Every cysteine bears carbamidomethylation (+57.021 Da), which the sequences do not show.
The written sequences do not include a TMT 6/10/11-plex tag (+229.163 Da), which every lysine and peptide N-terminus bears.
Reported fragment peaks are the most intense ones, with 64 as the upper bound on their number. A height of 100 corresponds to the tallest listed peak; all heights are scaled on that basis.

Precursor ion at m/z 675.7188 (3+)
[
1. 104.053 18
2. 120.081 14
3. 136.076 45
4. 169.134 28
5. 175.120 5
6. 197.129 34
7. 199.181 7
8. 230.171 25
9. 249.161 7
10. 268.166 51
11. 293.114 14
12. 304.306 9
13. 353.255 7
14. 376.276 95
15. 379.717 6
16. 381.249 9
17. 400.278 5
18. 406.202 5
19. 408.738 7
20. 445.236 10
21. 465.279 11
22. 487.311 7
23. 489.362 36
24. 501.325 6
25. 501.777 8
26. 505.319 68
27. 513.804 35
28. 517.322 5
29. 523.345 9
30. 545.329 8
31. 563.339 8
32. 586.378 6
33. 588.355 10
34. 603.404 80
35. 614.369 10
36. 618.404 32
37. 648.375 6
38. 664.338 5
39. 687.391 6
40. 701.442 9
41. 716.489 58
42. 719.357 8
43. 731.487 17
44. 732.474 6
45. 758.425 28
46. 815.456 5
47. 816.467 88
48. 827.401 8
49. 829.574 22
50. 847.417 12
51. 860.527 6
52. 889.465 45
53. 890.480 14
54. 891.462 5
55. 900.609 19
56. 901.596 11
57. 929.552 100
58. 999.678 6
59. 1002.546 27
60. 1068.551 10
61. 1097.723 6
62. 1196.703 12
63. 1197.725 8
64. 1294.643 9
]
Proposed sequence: EGLGTAMLYELIEK (0.99)
Modifications: only the fixed ones; Calculated monoisotopic mass: 2024.1270 Da; Mass error: +3.8 ppm; Cleavages seen: 9 of 13; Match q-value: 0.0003; From protein: Ring finger protein 25 (Rnf25, A0ABK0LA20); Residues the ladder does not order: E1-T5
Ion assignments:
y(1) +K: 376.28
y(2) +E: 505.32
y(3) +I: 618.40
y(4) +L: 731.49
y(5) +E: 860.53
b(5): 687.39
b(6) +A: 758.43
b(7) +M: 889.47
b(8) +L: 1002.55
y(2)-H2O: 487.31
a(3): 501.33
imm(M): 104.05
imm(Y): 136.08
tag ion: 230.17
Another precursor seems to contribute: AVTSLDLPVAIINLK/3 at m/z 675.76, with b(2) 400.28, y(2) 489.36, b(4) 588.36, y(3) 603.40, b(5) 701.44, y(4) 716.49, b(6) 816.47, y(5) 829.57, y(6) 900.61, b(7) 929.55, y(7) 999.68, b(10) 1196.70

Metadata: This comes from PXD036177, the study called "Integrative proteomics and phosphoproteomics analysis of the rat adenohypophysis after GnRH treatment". The sample comes from Rattus norvegicus. Recorded for this sample: material: adenohypophysis; multiplexed conditions: negative control and GnRH (gonadorelin) treated. The digest was prepared with trypsin. Which instrument and fragmentation? Q Exactive HF and HCD.